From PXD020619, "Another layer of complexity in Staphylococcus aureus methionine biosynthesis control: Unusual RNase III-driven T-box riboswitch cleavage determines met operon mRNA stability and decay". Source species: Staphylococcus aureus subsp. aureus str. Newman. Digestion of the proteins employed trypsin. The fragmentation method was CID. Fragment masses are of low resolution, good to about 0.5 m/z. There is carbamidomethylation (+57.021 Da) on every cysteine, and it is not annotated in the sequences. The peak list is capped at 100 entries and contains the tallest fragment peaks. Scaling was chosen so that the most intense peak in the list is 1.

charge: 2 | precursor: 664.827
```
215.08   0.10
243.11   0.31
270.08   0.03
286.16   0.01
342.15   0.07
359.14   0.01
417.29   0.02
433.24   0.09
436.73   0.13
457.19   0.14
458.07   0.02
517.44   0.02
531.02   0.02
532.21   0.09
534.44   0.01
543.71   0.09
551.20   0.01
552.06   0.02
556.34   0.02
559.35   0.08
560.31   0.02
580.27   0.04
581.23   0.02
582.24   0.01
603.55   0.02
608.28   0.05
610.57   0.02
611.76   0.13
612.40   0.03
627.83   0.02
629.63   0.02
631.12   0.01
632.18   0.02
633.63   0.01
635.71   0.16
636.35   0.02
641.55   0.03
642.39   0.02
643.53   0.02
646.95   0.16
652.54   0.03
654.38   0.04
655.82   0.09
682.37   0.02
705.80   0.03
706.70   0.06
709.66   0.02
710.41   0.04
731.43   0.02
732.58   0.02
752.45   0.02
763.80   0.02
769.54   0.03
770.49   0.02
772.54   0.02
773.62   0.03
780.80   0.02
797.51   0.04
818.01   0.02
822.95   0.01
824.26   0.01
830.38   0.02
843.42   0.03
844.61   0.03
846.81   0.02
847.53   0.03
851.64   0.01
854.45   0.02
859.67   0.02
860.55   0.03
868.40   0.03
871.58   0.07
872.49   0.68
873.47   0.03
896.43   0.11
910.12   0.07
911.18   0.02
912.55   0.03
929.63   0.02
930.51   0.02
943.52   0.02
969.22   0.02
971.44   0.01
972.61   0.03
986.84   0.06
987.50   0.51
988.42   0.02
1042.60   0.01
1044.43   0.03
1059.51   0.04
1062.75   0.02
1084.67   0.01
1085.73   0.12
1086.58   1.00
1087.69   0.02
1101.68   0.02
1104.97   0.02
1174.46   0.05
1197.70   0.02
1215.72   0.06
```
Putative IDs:
- IEVDPQDVYDK(+8) (0.99)
Modified residues: a heavy SILAC label on K11; Elemental formula: C52[13C]6H89N11[15N]2O22; Share of listed intensity explained: 63%; Bonds covered: 8 of 10; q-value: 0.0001
Labelled peaks: 270.08 y2, 433.24 y3, 532.21 y4, 872.49 y7, 436.73 y7(2+), 987.50 y8, 1086.58 y9, 543.71 y9(2+), 1215.72 y10, 608.28 y10(2+), 243.11 b2, 342.15 b3, 457.19 b4, 797.51 b7, 896.43 b8, 1059.51 b9, 1174.46 b10, 215.08 a2, 654.38 a6, 868.40 a8, 655.82 prec-H2O(2+), 458.07 b4 13C, 873.47 y7 13C, 988.42 y8 13C, 1087.69 y9 13C